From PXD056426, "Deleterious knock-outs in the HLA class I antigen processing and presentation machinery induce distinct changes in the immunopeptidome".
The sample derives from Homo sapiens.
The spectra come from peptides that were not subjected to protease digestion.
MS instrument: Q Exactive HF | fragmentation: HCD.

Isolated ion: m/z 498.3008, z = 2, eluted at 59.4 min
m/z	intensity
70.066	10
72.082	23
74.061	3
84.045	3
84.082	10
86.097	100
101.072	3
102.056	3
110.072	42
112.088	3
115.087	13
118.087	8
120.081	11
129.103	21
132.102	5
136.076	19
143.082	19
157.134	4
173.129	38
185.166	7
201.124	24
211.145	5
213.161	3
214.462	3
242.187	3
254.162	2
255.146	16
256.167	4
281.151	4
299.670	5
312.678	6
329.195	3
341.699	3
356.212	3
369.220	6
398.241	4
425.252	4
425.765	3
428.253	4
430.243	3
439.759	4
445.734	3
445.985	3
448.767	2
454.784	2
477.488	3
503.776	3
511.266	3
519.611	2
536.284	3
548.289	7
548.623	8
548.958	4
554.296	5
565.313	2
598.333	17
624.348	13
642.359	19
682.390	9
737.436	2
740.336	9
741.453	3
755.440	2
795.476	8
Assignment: SLLKEGIHV
Probability correct: 99%
Formula: C45H78N12O13; Mass error: +5.9 ppm; Share of listed intensity explained: 54%; Taxon: Homo sapiens
Interpreted peaks: imm(V) = 72.08, imm(E-18) = 84.05, imm(K-17) = 84.08, imm(L/I) = 86.10, imm(E) = 102.06, imm(H) = 110.07, y1 = 118.09, a2 = 173.13, b2 = 201.12, int. LK = 242.19, y2 = 255.15, y6^2 = 341.70, y7^2 = 398.24, y4 = 425.25, int. LKEG = 428.25, b8^2 = 439.76, y8^2 = 454.78, y5-18 = 536.28, y5 = 554.30, y6 = 682.39, b7 = 741.45, y7 = 795.48